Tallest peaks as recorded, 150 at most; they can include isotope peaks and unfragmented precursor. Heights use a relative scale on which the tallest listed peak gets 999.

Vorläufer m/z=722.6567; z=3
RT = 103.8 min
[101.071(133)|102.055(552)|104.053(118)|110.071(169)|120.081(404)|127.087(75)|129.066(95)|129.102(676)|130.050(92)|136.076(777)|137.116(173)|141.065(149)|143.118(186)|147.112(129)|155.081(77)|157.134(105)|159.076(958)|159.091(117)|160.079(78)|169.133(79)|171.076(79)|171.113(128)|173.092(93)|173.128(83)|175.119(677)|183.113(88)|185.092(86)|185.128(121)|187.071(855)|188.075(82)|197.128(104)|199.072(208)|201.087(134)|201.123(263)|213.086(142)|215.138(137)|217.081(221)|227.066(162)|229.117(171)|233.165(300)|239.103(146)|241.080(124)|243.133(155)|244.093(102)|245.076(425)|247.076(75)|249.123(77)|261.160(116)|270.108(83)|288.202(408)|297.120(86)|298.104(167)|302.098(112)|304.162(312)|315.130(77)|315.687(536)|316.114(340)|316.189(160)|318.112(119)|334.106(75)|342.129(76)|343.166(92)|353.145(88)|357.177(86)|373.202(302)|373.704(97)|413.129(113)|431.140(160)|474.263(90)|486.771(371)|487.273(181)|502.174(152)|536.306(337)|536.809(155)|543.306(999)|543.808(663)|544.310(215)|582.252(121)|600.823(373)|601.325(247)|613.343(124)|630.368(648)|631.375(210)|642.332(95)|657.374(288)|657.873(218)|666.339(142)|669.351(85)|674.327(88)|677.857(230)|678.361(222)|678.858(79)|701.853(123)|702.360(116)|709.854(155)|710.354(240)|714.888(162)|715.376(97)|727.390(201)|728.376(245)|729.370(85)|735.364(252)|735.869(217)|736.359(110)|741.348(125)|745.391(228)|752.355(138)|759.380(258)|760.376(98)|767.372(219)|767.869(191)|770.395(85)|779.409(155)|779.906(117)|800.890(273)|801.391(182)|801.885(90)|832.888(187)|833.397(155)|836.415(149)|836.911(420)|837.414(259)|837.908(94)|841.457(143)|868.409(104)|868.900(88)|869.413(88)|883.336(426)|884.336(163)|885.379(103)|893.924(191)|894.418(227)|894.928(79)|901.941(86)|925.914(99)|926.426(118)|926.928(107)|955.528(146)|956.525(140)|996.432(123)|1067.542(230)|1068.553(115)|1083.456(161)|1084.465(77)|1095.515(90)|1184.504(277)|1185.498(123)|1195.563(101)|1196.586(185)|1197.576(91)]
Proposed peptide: DAEDAM(+15.99)DAMDGAVLDGRELR, 55%; or DAEDAMDAM(+15.99)DGAVLDGRELR, 45%
Same sequence; the site is what is uncertain.
Protein match: Serine/arginine-rich splicing factor 2 (SRSF2, Q01130)
Location: 67-86
Precursor neutral mass: 2164.948 Da
Peak annotations, taking the likeliest candidate:
mz,ion
102.055,imm(E)
104.053,imm(M)
159.076,a2
160.079,a2 M+1
175.119,y1
187.071,b2
188.075,b2 M+1
244.093,internal-DGA
288.202,y2
298.104,b3-H2O
315.687,y5(2+)
316.114,b3
316.189,y5(2+) M+1
318.112,internal-DAM
334.106,internal-DAM(+15.99)
373.202,y6(2+)
373.704,y6(2+) M+1
413.129,b4-H2O
431.140,b4
502.174,b5
543.306,y10(2+)
543.808,y10(2+) M+1
544.310,y10(2+) M+2
600.823,y11(2+)
601.325,y11(2+) M+1
613.343,y5-NH3
630.368,y5
631.375,y5 M+1
666.339,y12(2+)
701.853,y13(2+)
702.360,y13(2+) M+1
727.390,y6-H2O
728.376,y6-NH3
745.391,y6
759.380,y14(2+)
800.890,y15-CH4SO(2+)
801.391,y15-CH4SO(2+) M+1
832.888,y15(2+)
833.397,y15(2+) M+1
841.457,y7-NH3
868.409,y16(2+)
893.924,y17-CH4SO(2+)
894.418,y17-CH4SO(2+) M+1
894.928,y17-CH4SO(2+) M+2
925.914,y17(2+)

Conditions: Organism(s): Homo sapiens. Recorded for this sample: material: breast tumour tissue (FFPE) spiked with super-SILAC mix. The digestion used trypsin. The fragments were produced by HCD.